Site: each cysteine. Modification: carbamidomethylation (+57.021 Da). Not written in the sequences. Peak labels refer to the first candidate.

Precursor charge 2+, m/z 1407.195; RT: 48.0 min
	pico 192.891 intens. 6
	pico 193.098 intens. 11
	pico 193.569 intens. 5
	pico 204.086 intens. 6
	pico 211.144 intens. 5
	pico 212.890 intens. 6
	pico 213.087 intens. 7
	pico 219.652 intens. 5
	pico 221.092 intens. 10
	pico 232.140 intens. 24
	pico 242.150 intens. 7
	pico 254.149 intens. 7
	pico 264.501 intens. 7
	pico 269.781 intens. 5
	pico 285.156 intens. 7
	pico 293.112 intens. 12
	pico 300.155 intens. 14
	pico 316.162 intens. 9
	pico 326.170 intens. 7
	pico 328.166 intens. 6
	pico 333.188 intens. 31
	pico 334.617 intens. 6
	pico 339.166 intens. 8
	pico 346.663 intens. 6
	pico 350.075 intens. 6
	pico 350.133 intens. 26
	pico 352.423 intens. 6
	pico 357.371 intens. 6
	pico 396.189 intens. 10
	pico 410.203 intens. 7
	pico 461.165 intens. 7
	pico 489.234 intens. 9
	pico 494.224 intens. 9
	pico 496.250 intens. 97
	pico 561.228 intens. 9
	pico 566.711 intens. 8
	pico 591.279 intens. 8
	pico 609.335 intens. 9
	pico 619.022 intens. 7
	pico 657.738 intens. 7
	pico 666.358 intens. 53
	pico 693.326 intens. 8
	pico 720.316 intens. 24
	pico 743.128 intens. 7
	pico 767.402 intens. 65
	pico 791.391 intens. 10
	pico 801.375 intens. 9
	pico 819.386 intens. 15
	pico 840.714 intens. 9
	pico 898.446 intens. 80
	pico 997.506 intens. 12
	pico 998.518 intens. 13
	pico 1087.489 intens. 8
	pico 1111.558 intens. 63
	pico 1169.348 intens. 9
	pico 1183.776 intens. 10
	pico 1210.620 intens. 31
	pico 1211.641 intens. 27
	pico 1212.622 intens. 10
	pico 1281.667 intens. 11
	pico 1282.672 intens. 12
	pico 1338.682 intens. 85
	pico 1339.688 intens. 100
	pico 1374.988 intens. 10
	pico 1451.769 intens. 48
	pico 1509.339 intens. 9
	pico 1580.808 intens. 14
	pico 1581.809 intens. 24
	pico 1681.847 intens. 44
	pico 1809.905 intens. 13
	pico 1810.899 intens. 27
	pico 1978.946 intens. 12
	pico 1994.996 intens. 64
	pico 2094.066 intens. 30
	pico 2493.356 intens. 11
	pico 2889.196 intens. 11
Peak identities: 232.140 (y2); 333.188 (y3); 496.250 (y4); 609.335 (y5); 666.358 (y6); 767.402 (y7); 898.446 (y8); 997.506 (y9); 1111.558 (y10); 1210.620 (y11); 1281.667 (y12); 1338.682 (y13); 1451.769 (y14); 1580.808 (y15); 1681.847 (y16); 1809.905 (y17); 1994.996 (y19); 2094.066 (y20); 242.150 (b3); 591.279 (b6); 720.316 (b7); 819.386 (b8); 316.162 (y3-NH3); 410.203 (b5-H2O); 801.375 (b8-H2O); 791.391 (a8); 193.098 (int GY-CO); 221.092 (int GY); 285.156 (int VGQ); 293.112 (int YE); 300.155 (int GLE); 350.133 (int EGY); 998.518 (y9 13C); 1282.672 (y12 13C); 1339.688 (y13 13C); 1581.809 (y15 13C); 1810.899 (y17 13C)
Best match: AGLEGYEVGQQTELGAVNVMTGIYTGR (confidence 99%)
Elemental formula: C121H193N33O42S; Calculated mass: 2812.3702 Da; Share of listed intensity explained: 78%; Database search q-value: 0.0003; Neutral mass: 2812.375 Da; Order not shown by the fragments: A1-L3, E4-Y6, G9-Q10, G26-R27

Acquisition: Cleavage enzyme: trypsin. Acquisition: HCD on Q Exactive.